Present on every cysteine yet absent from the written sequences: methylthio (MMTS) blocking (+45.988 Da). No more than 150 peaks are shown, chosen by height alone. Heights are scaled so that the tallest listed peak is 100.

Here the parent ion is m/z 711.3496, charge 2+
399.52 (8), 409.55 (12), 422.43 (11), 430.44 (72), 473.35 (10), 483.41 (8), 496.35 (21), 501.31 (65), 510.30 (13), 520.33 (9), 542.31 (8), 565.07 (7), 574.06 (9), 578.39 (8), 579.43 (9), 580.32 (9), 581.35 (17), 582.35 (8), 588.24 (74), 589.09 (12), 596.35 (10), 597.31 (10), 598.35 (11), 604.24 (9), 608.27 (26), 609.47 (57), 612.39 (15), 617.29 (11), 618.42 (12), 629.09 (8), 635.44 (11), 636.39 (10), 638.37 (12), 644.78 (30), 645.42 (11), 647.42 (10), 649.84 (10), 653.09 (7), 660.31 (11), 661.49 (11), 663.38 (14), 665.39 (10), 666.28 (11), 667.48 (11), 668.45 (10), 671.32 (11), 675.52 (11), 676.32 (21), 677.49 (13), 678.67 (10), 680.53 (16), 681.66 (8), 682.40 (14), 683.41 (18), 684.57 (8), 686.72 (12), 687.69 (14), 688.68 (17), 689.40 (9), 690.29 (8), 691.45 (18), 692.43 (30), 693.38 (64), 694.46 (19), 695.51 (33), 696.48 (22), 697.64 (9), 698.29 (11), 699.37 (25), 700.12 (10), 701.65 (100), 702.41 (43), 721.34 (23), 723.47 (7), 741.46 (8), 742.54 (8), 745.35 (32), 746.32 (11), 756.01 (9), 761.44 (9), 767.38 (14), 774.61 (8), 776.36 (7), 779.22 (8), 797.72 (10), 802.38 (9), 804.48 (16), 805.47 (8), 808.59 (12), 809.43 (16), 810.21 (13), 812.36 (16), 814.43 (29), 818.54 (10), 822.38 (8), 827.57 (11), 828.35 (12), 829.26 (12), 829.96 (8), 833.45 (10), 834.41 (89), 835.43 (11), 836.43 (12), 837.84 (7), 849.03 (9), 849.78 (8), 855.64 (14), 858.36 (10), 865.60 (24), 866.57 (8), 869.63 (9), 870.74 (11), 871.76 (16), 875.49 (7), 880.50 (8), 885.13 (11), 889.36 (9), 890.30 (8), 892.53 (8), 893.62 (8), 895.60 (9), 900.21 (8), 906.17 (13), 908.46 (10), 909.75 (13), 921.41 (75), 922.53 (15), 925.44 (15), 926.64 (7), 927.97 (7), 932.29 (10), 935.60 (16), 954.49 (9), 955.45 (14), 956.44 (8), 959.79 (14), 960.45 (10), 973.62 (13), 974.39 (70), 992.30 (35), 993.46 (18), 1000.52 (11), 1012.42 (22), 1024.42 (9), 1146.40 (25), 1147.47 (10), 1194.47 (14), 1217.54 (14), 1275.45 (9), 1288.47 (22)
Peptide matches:
1. [+42.0106]-SEYWLISAPGEK 99%
Mods: acetylation on the N-terminus
Elemental formula: C66H96N14O21
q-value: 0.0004
Protein: V-type proton ATPase subunit C (BEMITA_LOCUS1460, A0A9P0EZF0)
Residues: 2-13
Species: Bemisia tabaci
Measured neutral mass: 1420.685 Da
Fragment annotation: 483.41 -> y5-H2O | 501.31 -> y5 | 588.24 -> y6 | 589.09 -> y6 iso1 | 608.27 -> b4 | 721.34 -> b5 | 814.43 -> y8 | 834.41 -> b6 | 835.43 -> b6 iso1 | 921.41 -> b7 | 922.53 -> b7 iso1 | 974.39 -> b8-H2O | 1000.52 -> y9

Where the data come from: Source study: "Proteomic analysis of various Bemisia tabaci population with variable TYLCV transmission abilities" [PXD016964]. Species: Bemisia tabaci. Sample details: material: whole adult insects; medium: cotton seedlings. Protease used: trypsin. Acquisition was done on LTQ Orbitrap Velos. Fragment tolerance: 0.5 m/z.